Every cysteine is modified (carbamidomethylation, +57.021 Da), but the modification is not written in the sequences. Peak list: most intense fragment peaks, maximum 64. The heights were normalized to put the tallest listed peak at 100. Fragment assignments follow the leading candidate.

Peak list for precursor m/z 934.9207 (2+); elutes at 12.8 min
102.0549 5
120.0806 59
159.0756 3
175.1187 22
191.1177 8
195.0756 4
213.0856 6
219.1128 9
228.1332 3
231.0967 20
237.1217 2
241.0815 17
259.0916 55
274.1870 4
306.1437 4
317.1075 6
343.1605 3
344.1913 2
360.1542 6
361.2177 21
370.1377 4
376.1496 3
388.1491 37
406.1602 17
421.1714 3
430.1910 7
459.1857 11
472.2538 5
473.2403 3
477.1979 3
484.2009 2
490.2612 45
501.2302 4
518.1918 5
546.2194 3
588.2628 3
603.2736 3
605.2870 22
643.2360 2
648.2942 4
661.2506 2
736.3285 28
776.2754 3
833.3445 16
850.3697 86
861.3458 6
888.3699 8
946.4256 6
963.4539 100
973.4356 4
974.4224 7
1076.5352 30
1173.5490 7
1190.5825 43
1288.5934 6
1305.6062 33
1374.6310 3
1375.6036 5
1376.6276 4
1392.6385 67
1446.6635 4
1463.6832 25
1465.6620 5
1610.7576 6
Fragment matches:
- 102.0549: a1+
- 120.0806: imm F
- 159.0756: internal AS
- 175.1187: y1+
- 191.1177: internal FA-CO
- 219.1128: internal FA
- 228.1332: internal NL
- 231.0967: a2+
- 241.0815: b2-H2O+
- 259.0916: b2+
- 274.1870: y2+
- 306.1437: internal FAS
- 317.1075: internal SDN
- 343.1605: internal DNL
- 344.1913: y3-NH3+
- 361.2177: y3+
- 388.1491: b3-H2O+
- 406.1602: b3+
- 421.1714: internal FASD
- 430.1910: internal SDNL
- 459.1857: b4-H2O+
- 472.2538: y4-H2O+
- 477.1979: b4+
- 490.2612: y4+
- 546.2194: b5-H2O+
- 588.2628: y5-NH3+
- 605.2870: y5+
- 661.2506: b6-H2O+
- 736.3285: y6+
- 776.2754: b7-NH3+
- 833.3445: y7-NH3+
- 850.3697: y7+
- 888.3699: b8-H2O+
- 946.4256: y8-NH3+
- 963.4539: y8+
- 1076.5352: y9+
- 1173.5490: y10-NH3+
- 1190.5825: y10+
- 1288.5934: y11-NH3+
- 1305.6062: y11+
- 1374.6310: y12-H2O+
- 1375.6036: y12-NH3+
- 1392.6385: y12+
- 1446.6635: y13-NH3+
- 1463.6832: y13+
- 1610.7576: y14+
Call: EEFASDNLLNMDESVR, 99%
Chemical formula: C77H121N21O31S; Monoisotopic mass: 1867.8258 Da; Measured neutral mass: 1867.827 Da

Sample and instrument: The sample was digested using trypsin. Tandem mass spectra were obtained on Orbitrap Fusion Lumos.